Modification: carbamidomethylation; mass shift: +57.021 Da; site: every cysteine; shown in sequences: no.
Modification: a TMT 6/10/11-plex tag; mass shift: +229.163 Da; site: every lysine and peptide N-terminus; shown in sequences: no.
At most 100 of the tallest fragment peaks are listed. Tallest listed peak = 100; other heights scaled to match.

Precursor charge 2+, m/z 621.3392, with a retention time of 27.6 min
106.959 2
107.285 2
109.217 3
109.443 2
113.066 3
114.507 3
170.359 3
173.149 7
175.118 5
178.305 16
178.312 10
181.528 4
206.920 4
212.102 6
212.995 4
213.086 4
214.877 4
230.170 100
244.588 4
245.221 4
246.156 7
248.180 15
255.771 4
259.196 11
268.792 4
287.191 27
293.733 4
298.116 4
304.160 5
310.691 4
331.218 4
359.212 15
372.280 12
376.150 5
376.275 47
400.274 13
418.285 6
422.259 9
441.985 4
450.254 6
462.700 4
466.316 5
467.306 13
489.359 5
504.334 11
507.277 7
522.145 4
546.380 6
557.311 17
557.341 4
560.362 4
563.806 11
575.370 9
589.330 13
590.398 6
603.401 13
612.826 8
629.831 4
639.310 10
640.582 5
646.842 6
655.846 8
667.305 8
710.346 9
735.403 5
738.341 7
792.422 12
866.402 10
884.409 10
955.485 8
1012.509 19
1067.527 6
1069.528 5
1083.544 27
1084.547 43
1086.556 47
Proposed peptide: GYGCAQK
Reliability: confident
Mods: only the fixed ones; Formula: C48[13C]8H90N12[15N]2O15S; Theoretical neutral mass: 1240.6640 Da; Error: -0.1 ppm; Bond coverage: 6 of 6; Observed mass: 1240.664 Da
Fragment annotation: 376.275 y1; 504.334 y2; 575.370 y3; 735.403 y4; 792.422 y5; 955.485 y6; 287.191 b1; 450.254 b2; 507.277 b3; 667.305 b4; 738.341 b5; 866.402 b6; 259.196 a1; 422.259 a2; 639.310 a4; 710.346 a5; 612.826 precursor-NH3 2+; 230.170 whole tag

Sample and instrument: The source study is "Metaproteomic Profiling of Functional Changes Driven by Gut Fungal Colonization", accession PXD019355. Sample origin: Mus musculus. Sample details: material: jejunal tissue. Proteins were digested with trypsin. Fragmentation was carried out by HCD, with Orbitrap Fusion Lumos as the instrument.